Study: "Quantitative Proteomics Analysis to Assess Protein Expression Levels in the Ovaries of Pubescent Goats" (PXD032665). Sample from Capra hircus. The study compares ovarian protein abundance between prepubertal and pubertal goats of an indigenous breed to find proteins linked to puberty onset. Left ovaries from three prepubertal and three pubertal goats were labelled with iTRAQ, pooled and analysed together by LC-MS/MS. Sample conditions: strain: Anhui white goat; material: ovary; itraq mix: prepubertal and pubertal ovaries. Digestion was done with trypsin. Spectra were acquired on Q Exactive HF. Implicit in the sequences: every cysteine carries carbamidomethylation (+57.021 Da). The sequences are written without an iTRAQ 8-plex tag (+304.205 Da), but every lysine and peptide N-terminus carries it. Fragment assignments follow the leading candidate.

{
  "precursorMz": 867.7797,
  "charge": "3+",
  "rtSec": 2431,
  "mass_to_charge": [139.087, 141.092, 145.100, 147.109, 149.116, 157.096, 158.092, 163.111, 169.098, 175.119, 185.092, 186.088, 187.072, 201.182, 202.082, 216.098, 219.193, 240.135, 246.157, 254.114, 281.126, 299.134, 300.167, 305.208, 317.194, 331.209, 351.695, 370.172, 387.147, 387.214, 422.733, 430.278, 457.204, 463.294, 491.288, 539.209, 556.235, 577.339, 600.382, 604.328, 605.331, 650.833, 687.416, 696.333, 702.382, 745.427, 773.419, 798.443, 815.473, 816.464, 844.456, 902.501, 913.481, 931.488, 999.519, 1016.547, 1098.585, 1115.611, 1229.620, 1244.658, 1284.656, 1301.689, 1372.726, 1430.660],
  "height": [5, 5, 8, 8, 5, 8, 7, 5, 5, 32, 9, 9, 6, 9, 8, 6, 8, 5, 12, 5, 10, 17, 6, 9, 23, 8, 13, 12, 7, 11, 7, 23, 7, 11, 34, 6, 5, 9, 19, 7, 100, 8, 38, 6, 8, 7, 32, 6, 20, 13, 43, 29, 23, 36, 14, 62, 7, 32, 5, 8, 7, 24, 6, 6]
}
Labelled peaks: internal SP-CO = 157.096; y1-NH3 = 158.092; internal PA = 169.098; y1 = 175.119; internal SP = 185.092; internal NA = 186.088; internal GE = 187.072; internal SN = 202.082; internal SQ = 216.098; internal PAA = 240.135; y2 = 246.157; internal PSN-H2O = 281.126; internal PSN = 299.134; y3-NH3 = 300.167; y3 = 317.194; internal PSNA = 370.172; y4 = 430.278; a1 = 463.294; b1 = 491.288; internal PSNAGE = 556.235; a2 = 577.339; y6 = 600.382; b2 = 605.331; y7 = 687.416; b3 = 702.382; a4 = 745.427; b4 = 773.419; y8-NH3 = 798.443; y8 = 815.473; a5 = 816.464; b5 = 844.456; y9 = 902.501; b6-H2O = 913.481; b6 = 931.488; y10-NH3 = 999.519; y10 = 1016.547; y11-NH3 = 1098.585; y11 = 1115.611; b9 = 1229.620; y12 = 1244.658; y13-NH3 = 1284.656; y13 = 1301.689; y14 = 1372.726
Possible sequences:
1. WNPAASPSNAGEVNSQSGIIAAR, firm, 99%
Mass error: -3.0 ppm
Backbone bonds with an ion: 19 of 22
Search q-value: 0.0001
Precursor neutral mass: 2600.317 Da
Residues whose order the peaks leave open: P7-N9, G18-I19